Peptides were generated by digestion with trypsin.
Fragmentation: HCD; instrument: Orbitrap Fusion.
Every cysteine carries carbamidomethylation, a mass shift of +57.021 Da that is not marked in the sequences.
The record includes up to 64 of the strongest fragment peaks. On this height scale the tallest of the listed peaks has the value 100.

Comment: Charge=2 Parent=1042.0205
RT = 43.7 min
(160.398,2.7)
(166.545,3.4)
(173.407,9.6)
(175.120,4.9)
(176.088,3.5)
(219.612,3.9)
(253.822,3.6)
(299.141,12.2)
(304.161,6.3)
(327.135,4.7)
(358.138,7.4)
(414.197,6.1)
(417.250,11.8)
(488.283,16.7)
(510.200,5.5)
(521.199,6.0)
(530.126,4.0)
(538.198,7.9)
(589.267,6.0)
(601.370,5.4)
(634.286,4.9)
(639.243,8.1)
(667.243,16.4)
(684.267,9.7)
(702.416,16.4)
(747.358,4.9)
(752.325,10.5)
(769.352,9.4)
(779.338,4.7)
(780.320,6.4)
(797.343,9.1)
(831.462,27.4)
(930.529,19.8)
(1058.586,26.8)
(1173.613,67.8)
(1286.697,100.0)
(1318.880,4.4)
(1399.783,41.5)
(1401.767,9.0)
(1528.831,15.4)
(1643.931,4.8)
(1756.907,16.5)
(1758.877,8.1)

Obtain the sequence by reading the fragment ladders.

The precursor sits at m/z 1042.0205 with charge 2+, so the neutral mass is 2082.026 Da.

y series, read from the C-terminus, starting from water plus a proton (19.018):
y1 175.120: +156.102 = R
y2 304.161: +129.041 = E
y3 417.250: +113.089 = L/I
y4 488.283: +71.033 = A
y5 601.370: +113.087 = L/I
y6 702.416: +101.046 = T
y7 831.462: +129.046 = E
y8 930.529: +99.067 = V
y9 1058.586: +128.057 = Q
y10 1173.613: +115.027 = D
y11 1286.697: +113.084 = L/I
y12 1399.783: +113.086 = L/I
y13 1528.831: +129.048 = maybe E
y? 1756.907: +228.076 = a gap that fits M + P, or N + N (order open)
What is left from the last y ion to MH+: 326.13 = maybe Y + Y

b fragments, read from the N-terminus, starting with one proton (1.007):
b2 327.135: +326.128 = maybe Y + Y
b? 684.267: +357.132 = an unresolved gap
b? 797.343: +113.076 = L/I

Combined: <gap 326.128><gap 228.076><gap 129.048>LLDQVETLALER. These steps give only the mass of each gap. Any L could be I.

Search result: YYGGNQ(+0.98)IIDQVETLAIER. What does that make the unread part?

326.128 Da is YY, whose residues add up to 326.127.
228.076 Da is GGN, whose residues add up to 228.086.
129.048 Da is Q(+0.98), whose residues add up to 129.043.
Peptide mass: 2082.027 Da (calculated).

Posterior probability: 0.95
Other possibilities: YYGGN(+0.98)QIIDQVETLAIER 0.05
Fragment annotation, assuming the first:
* 175.120 = y1
* 299.141 = a2
* 304.161 = y2
* 327.135 = b2
* 358.138 = internal GGNQ(+0.98)
* 414.197 = internal GNQ(+0.98)I
* 417.250 = y3
* 488.283 = y4
* 538.198 = b5-NH3
* 601.370 = y5
* 667.243 = b6-NH3
* 684.267 = b6
* 702.416 = y6
* 769.352 = a7
* 779.338 = b7-H2O
* 780.320 = b7-NH3
* 797.343 = b7
* 831.462 = y7
* 930.529 = y8
* 1058.586 = y9
* 1173.613 = y10
* 1286.697 = y11
* 1399.783 = y12
* 1528.831 = y13
* 1756.907 = y16